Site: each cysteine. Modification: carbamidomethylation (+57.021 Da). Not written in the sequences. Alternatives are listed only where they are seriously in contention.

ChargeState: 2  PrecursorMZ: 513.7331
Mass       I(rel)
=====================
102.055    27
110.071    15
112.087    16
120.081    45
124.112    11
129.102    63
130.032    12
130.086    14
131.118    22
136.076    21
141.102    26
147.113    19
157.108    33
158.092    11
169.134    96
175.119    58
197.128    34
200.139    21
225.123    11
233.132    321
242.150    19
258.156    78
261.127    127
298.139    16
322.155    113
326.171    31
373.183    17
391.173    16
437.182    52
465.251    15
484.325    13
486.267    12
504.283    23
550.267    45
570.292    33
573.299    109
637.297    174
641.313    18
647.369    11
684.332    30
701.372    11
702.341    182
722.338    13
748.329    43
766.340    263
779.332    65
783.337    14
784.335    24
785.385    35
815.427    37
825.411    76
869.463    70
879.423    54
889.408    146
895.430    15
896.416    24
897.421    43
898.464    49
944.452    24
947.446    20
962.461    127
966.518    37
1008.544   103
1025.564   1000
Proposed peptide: M(ox)LESLDM(ox)R
Conf.: very high, 99%
Monoisotopic mass: 1025.4522 Da
Error: -0.5 ppm
Cleavages seen: 7 of 7
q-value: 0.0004
Observed mass: 1025.452 Da
Ions assigned: 233.132 (a2); 766.340 (y6); 702.341 (y6-64); 637.297 (y5); 261.127 (b2); 322.155 (y2); 573.299 (y5-64); 258.156 (y2-64); 175.119 (y1); 879.423 (y7); 437.182 (y3); 550.267 (y4); 748.329 (y6-18); 815.427 (y7-64); 197.128 (b2-64); 157.108 (y1-18); 326.171 (b3-64); 102.055 (immonium E); 641.313 (b6-64); 373.183 (y3-64); 112.087 (immonium R-17); 486.267 (y4-64); 158.092 (y1-17)

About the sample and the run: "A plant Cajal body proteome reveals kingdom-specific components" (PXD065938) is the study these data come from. In terms of species, the sample is from Nicotiana benthamiana. Conditions of this sample: material: leaf nuclear fractions and isolated Cajal bodies; extract: fluorescence-activated sorted nuclei and particles, crosslink reversed; method: label-free, Orbitrap Exploris 480, top20 HCD; pooled peak list. Protein cleavage by trypsin. Fragments with a clear isotope pattern were recalculated as singly charged ions.